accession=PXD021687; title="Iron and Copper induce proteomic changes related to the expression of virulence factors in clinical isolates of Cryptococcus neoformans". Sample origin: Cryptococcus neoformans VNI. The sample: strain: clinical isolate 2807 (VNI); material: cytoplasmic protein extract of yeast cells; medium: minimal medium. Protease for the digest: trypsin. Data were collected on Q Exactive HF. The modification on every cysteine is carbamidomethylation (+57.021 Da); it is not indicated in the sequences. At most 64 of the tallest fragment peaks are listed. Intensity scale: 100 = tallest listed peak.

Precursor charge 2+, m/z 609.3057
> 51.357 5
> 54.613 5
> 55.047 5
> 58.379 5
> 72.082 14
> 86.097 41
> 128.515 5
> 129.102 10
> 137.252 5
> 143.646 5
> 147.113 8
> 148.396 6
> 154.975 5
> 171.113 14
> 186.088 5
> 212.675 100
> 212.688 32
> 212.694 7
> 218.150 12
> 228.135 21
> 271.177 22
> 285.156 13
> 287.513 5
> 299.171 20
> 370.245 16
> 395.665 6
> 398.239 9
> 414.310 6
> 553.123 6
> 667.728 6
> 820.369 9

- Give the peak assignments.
  147.113 = y1 +K, 218.150 = y2 +A, 820.369 = y8, 171.113 = b2 +LG, 228.135 = b3 +G, 299.171 = b4 +A, 398.239 = b5 +V, 129.102 = y1-18, 370.245 = y4-18, 271.177 = a4, 186.088 = internal GGA, 285.156 = internal GGAV, 72.082 = Imm-V, 86.097 = Imm-L/I

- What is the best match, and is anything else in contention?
  1) LGGAVDDSDAVAK - firm